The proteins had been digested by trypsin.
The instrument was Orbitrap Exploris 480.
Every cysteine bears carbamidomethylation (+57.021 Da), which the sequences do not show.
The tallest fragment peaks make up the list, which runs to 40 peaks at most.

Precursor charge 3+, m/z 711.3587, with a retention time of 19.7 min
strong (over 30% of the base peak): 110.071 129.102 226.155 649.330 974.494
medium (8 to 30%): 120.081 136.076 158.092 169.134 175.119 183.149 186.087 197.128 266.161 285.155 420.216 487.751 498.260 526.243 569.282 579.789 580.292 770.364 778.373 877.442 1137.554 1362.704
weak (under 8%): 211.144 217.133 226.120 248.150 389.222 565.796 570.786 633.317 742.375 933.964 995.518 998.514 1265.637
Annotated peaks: 175.119 = y1 +R, 649.330 = y5, 778.373 = y6 +E, 877.442 = y7 +V, 974.494 = y8 +P, 487.751 = y8²⁺, 1137.554 = y9 +Y, 569.282 = y9²⁺, 1362.704 = y11 +PK, 933.964 = y15²⁺, 266.161 = b2 +HK, 526.243 = b4 +EM, 770.364 = b6 +PF, 995.518 = b8 +PK, 498.260 = b8²⁺, 579.789 = b9²⁺ +Y, 742.375 = b12²⁺ +PVE, 158.092 = y1-NH3, 248.150 = b2-H2O, 570.786 = b9-H2O²⁺, 169.134 = internal PV-CO, 197.128 = internal PV, 226.155 = internal PK, 110.071 = H immonium, 120.081 = F immonium, 136.076 = Y immonium, 580.292 = b9²⁺ isotope
Candidate peptides:
  HKEMPFPKYPVEPFTER (very high, 99%)
PTMs: none; Error: -0.8 ppm; Matched intensity: 76%; Observed mass: 2131.054 Da